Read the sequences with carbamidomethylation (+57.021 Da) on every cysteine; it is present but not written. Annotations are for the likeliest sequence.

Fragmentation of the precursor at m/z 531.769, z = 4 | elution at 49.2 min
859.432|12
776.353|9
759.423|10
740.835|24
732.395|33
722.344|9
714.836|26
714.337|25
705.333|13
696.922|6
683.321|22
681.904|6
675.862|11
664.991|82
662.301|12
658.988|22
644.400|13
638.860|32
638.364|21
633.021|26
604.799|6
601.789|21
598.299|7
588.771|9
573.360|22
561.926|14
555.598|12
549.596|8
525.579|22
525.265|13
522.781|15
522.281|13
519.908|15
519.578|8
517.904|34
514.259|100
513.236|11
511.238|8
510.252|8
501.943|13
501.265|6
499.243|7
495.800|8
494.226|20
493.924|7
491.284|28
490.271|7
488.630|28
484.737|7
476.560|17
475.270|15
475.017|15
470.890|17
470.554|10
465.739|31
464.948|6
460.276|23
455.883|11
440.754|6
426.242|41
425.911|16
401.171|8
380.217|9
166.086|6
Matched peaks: y4+ (460.276), y5+ +L (573.360), y6+ +A (644.400), y7+ +D (759.423), y7++ (380.217), b11++ (601.789), b12++ +Y (683.321), b12+++ (455.883), b13++ +D (740.835), b13+++ (494.226), b14++ +A (776.353), b14+++ (517.904), b15+++ +L (555.598), b16+++ +K (598.299), b18+++ +AE (664.991), y9-H2O++ (510.252)
ID: AKGKPIM[Oxidation]TDEDYDALKAEL
Reliability: 0.90
Mods: oxidation on M7
Molecular formula: C92H150N22O33S
Calculated mass: 2123.0456 Da
Backbone bonds with an ion: 7 of 18
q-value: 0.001
Protein: Uncharacterized protein (CHLRE_07g340200v5, A8ITK6)
Protein's organism: Chlamydomonas reinhardtii

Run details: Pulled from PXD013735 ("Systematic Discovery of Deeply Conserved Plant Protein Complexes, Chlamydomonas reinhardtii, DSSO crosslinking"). Source species: Chlamydomonas reinhardtii. Co-fractionation and crosslinking mass spectrometry to discover conserved protein complexes in Chlamydomonas reinhardtii. A native cell extract was separated by size exclusion chromatography. Each fraction was crosslinked with DSSO and digested with trypsin or chymotrypsin, and each digest was run twice. The proteins were cleaved with chymotrypsin. Instrument: Orbitrap Fusion Lumos (fragmentation by CID).